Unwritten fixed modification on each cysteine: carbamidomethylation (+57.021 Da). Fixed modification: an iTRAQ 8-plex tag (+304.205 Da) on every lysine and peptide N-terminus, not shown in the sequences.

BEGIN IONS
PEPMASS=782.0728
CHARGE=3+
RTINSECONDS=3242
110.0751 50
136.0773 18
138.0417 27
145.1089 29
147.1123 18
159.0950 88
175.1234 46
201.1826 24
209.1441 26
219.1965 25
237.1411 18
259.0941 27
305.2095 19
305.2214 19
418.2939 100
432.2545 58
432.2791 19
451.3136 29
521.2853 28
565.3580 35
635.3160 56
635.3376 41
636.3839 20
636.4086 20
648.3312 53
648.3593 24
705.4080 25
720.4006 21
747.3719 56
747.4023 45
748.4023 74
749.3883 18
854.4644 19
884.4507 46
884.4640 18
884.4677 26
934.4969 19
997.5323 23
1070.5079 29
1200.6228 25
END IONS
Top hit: IFASFNDTFIHVTDLSGR
Confidence: secure, 99%
Modifications: only the fixed ones; Chemical formula: C100[13C]7H162N27[15N]O31; Theoretical neutral mass: 2343.2166 Da; Mass error: -8.5 ppm; Explained intensity: 28%; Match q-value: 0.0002; Measured neutral mass: 2343.197 Da; Residues the ladder does not order: S4-T8, T13-D14, L15-R18
Peak annotations: 432.2545 (y4+) | 648.3312 (y6+) | 747.4023 (y7+) | 884.4640 (y8+) | 997.5323 (y9+) | 418.2939 (b1+) | 565.3580 (b2+) | 636.4086 (b3+) | 1200.6228 (b8+)

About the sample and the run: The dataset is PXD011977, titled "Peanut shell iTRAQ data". Species sampled: Arachis hypogaea. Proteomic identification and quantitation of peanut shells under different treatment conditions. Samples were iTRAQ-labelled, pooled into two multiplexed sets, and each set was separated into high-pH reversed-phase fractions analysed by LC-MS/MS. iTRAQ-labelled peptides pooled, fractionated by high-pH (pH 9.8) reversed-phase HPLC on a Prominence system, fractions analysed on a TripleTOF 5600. Experimental condition: run type: fraction series; material: shell; extract: high-pH reversed-phase peptide fraction; itraq channels: mixed treatment conditions. The enzyme used for digestion was trypsin. The spectra were recorded on TripleTOF 5600.